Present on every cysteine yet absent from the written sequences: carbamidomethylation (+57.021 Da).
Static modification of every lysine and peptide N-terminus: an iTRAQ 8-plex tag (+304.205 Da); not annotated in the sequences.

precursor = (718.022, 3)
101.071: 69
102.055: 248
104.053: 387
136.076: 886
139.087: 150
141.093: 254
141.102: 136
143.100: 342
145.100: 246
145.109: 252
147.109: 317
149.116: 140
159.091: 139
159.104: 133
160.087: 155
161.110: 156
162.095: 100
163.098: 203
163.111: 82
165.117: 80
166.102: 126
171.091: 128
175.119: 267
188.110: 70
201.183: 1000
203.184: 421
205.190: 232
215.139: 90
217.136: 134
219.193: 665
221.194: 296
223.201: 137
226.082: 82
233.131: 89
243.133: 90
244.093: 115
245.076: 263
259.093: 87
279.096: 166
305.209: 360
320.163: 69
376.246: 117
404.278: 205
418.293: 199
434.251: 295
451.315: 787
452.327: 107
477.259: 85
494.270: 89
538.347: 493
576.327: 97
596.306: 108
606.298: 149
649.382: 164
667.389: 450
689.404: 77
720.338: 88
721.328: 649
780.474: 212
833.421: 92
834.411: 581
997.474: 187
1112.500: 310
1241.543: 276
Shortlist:
  EGN(deam)DLYN(deam)EMIESK [0.98]
Share of listed intensity explained: 42%
Bond coverage: 11 of 12
Precursor neutral mass: 2151.044 Da
Order not shown by the fragments: G2-N3
Assignments: y1 (451.315), y2 (538.347), y3 (667.389), y4 (780.474), b1 (434.251), b3 (606.298), b4 (721.328), b5 (834.411), b6 (997.474), b7 (1112.500), b8 (1241.543), y3-H2O (649.382), immonium E (102.055), immonium M (104.053), immonium Y (136.076), tag ion (305.209)

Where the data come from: Source species: Microcystis aeruginosa. Digestion was done with trypsin. Measured on Q Exactive HF (HCD).